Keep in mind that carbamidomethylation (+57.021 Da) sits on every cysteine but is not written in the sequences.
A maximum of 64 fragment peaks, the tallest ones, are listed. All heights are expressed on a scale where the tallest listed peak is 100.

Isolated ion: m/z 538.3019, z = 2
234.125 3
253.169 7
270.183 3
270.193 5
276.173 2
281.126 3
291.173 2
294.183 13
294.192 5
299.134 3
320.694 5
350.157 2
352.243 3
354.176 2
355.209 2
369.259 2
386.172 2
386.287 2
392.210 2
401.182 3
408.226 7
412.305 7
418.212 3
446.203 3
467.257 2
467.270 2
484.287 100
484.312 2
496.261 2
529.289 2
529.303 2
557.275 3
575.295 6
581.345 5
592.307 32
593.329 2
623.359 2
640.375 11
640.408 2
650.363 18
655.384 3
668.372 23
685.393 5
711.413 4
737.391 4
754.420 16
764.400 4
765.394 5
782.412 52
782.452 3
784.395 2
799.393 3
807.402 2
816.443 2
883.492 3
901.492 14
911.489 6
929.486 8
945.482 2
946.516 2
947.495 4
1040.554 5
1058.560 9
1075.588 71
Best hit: unassigned

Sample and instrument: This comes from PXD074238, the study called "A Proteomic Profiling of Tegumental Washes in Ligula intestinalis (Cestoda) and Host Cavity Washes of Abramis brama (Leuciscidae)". Recorded for this sample: extract: PBS wash with protease inhibitors. Protease for the digest: trypsin. Spectra were acquired on timsTOF Pro.